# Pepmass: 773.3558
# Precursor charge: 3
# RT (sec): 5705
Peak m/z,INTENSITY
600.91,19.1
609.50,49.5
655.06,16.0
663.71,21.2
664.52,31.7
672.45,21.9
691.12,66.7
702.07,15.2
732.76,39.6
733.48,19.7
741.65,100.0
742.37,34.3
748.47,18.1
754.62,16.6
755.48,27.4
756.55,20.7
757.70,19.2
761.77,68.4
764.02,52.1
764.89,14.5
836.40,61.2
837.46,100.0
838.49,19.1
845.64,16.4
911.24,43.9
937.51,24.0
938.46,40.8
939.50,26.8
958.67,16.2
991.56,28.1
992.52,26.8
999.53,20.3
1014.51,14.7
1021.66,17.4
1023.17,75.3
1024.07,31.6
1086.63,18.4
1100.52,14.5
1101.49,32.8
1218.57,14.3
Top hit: WVHPEIDN(deam)PEYTPDSNLYK
Match confidence: 50%
Alternative assignments: WVHPEIDNPEYTPDSN(deam)LYK (15%)
Annotation under the best match:
836.40  y7
937.51  y8
1100.52  y9
663.71  y11²⁺
1218.57  b10
691.12  b11²⁺
741.65  b12²⁺
1086.63  b18²⁺
655.06  y11-H2O²⁺
600.91  b10-H2O²⁺

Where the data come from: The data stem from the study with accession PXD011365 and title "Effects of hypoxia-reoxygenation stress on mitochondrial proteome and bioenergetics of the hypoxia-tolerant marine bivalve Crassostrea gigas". The specimen is from Magallana gigas. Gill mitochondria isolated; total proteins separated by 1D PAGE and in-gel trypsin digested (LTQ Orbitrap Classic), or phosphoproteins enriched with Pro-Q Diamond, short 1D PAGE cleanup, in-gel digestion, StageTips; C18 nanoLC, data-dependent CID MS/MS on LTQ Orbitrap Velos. Conditions of this sample: material: gill mitochondria; extract: phosphoprotein-enriched mitochondrial proteins. Digestion protease: trypsin. The peptide ions were fragmented by CID. The fragment scans are low resolution (about ±0.5 m/z).